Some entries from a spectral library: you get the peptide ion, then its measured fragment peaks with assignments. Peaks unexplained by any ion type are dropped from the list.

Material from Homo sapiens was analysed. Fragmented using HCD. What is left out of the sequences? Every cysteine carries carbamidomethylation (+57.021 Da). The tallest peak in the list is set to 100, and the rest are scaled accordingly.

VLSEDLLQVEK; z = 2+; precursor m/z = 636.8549
185.165(100%) (a2+)
1060.553(88%) (y9+)
213.160(41%) (b2+)
844.478(22%) (y7+)
616.367(17%) (y5+)
503.284(14%) (y4+)
375.224(12%) (y3+)
973.519(12%) (y8+)
729.451(11%) (y6+)
242.150(9%) (int. LQ)
276.156(8%) (y2+)
217.082(7%) (int. SE)
300.193(6%) (b3+)
332.109(6%) (int. SED)
258.145(6%) (y2-H2O+)
147.113(6%) (y1+)
486.257(6%) (y4-NH3+)
526.254(4%) (b5-H2O+)
129.102(4%) (y1-H2O+)
201.124(4%) (int. LS)
1173.637(4%) (y10+)
445.195(4%) (int. LSED)
189.087(4%) (int. SE-CO)
485.273(3%) (y4-H2O+)
411.225(3%) (b4-H2O+)
130.086(3%) (y1-NH3+)
627.852(3%) (precursor-H2O++)
1043.534(3%) (y9-NH3+)
282.180(3%) (b3-H2O+)
639.337(3%) (b6-H2O+)
199.071(2%) (int. SE-H2O)
314.099(2%) (int. SED-H2O)
578.317(2%) (y10-H2O++)
955.507(2%) (y8-H2O+)
1042.543(2%) (y9-H2O+)
657.345(2%) (b6+)
229.118(1%) (int. DL)
P(correct): 99%

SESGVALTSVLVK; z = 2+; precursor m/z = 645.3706
830.535(100%) (y8+)
217.082(85%) (b2+)
189.087(62%) (a2+)
1073.656(49%) (y11+)
759.500(46%) (y7+)
147.113(29%) (y1+)
343.125(25%) (b4-H2O+)
129.103(24%) (y1-H2O+)
986.626(24%) (y10+)
432.211(20%) (a5+)
359.266(16%) (y3+)
244.129(16%) (int. SGV)
304.114(15%) (b3+)
442.194(15%) (b5-H2O+)
130.087(13%) (y1-NH3+)
361.136(13%) (b4+)
929.606(12%) (y9+)
246.182(12%) (y2+)
545.363(12%) (y5+)
460.205(10%) (b5+)
185.165(8%) (int. VL-CO)
636.361(8%) (precursor-H2O++)
401.242(7%) (int. LTSV)
513.226(7%) (b6-H2O+)
315.167(7%) (int. SGVA)
102.055(7%) (E immonium)
199.071(6%) (b2-H2O+)
226.119(6%) (int. SGV-H2O)
286.105(5%) (b3-H2O+)
213.160(5%) (int. VL)
145.061(5%) (int. SG)
P(correct): 99%

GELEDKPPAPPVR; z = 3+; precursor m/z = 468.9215
187.071(100%) (b2+)
733.435(100%) (y7+)
159.077(91%) (a2+)
367.222(91%) (y7++)
234.650(64%) (y4++)
636.382(61%) (y6+)
244.129(38%) (int. DK)
371.240(31%) (y3+)
243.134(28%) (int. EL)
609.845(26%) (y11++)
102.055(26%) (E immonium)
553.304(24%) (y10++)
544.298(24%) (y10-H2O++)
486.257(11%) (int. LEDK)
175.119(10%) (y1+)
215.139(10%) (int. EL-CO)
539.332(9%) (y5+)
488.781(9%) (y9++)
358.161(7%) (int. LED)
266.150(7%) (int. PPA)
431.269(6%) (y8++)
300.157(6%) (b3+)
P(correct): 99%

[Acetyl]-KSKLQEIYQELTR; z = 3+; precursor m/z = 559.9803
809.420(100%) (y6+)
646.355(71%) (y5+)
756.430(59%) (b6+)
136.077(55%) (Y immonium)
518.296(50%) (y4+)
869.514(28%) (b7+)
389.253(25%) (y3+)
629.331(22%) (y5-NH3+)
175.120(20%) (y1+)
922.504(18%) (y7+)
1051.547(15%) (y8+)
1179.610(15%) (y9+)
276.169(14%) (y2+)
1292.697(13%) (y10+)
215.140(12%) (int. LT)
378.718(11%) (b6++)
627.386(11%) (b5+)
292.130(11%) (int. YQ)
710.899(8%) (y11++)
628.342(8%) (y5-H2O+)
371.195(7%) (int. LQE)
243.135(7%) (int. EI)
314.676(6%) (y5-H2O++)
405.212(6%) (y6++)
1162.583(6%) (y9-NH3+)
792.395(6%) (y6-NH3+)
738.412(5%) (b6-H2O+)
739.406(5%) (b6-NH3+)
259.141(5%) (y2-NH3+)
242.151(5%) (int. LQ)
499.324(5%) (b4+)
481.318(5%) (b4-H2O+)
396.700(4%) (y6-NH3++)
P(correct): 95%

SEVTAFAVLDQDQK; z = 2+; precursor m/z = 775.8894
217.083(100%) (b2+)
916.475(67%) (y8+)
1063.541(63%) (y9+)
746.372(55%) (y6+)
845.434(50%) (y7+)
129.103(50%) (y1-H2O+)
147.113(46%) (y1+)
1134.574(34%) (y10+)
130.086(34%) (y1-NH3+)
633.287(30%) (y5+)
470.223(26%) (b5-H2O+)
201.124(25%) (int. VT)
1235.622(25%) (y11+)
189.087(25%) (a2+)
120.081(24%) (F immonium)
316.151(24%) (b3+)
399.190(21%) (b4-H2O+)
518.258(11%) (y4+)
275.171(10%) (y2+)
417.195(10%) (b4+)
258.145(9%) (y2-NH3+)
173.092(9%) (int. TA)
101.071(9%) (Q immonium)
199.072(8%) (b2-H2O+)
229.118(8%) (int. EV)
766.889(8%) (precursor-H2O++)
391.197(8%) (int. TAFA)
617.303(8%) (b6-H2O+)
183.114(8%) (int. VT-H2O)
320.160(8%) (int. TAF)
173.128(8%) (int. VT-CO)
244.094(7%) (int. DQ)
P(correct): 99%